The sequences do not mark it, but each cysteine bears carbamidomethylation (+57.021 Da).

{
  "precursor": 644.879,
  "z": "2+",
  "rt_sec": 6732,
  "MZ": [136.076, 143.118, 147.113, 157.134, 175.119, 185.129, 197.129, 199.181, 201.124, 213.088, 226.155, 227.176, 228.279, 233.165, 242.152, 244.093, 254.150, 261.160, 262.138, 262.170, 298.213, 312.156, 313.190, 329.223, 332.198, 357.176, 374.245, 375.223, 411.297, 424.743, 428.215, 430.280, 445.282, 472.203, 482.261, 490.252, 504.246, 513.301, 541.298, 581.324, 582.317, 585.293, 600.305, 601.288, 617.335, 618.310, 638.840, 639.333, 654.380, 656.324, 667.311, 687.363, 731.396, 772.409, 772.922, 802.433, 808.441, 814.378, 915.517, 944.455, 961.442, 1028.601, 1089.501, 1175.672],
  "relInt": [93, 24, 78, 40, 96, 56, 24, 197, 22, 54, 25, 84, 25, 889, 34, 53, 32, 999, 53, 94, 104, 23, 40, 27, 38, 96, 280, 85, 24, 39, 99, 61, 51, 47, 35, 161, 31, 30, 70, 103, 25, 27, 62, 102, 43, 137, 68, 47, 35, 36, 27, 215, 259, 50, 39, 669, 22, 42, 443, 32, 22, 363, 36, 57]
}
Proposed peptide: LFLIALQDLDK, confident
PTMs: none | Elemental formula: C61H101N13O17 | Calculated mass: 1287.7438 Da | Explained intensity: 76% | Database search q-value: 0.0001 | Species: Bombyx mori
Annotation:
y1: 147.113
int IA-CO: 157.134
int IA: 185.129
int LI-CO: 199.181
int LI: 227.176
a2: 233.165
int LQ: 242.152
int QD: 244.093
b2: 261.160
y2: 262.138
int LIA: 298.213
int ALQ: 313.190
int LQD: 357.176
b3: 374.245
y3: 375.223
int LIAL: 411.297
int ALQD: 428.215
int FLIA: 445.282
int QDLD: 472.203
y4: 490.252
y5-H2O: 600.305
y5-NH3: 601.288
y5: 618.310
y6: 731.396
y7: 802.433
y8: 915.517
y9: 1028.601
y10: 1175.672

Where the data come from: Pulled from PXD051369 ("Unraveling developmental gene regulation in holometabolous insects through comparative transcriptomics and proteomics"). Taxonomy: Bombyx mori. Experimental condition: material: whole animal; time: pupa, day 3 post-pupation; stage: pupa. Enzyme: trypsin. Tandem mass spectra were obtained on Orbitrap Exploris 480 by means of HCD fragmentation.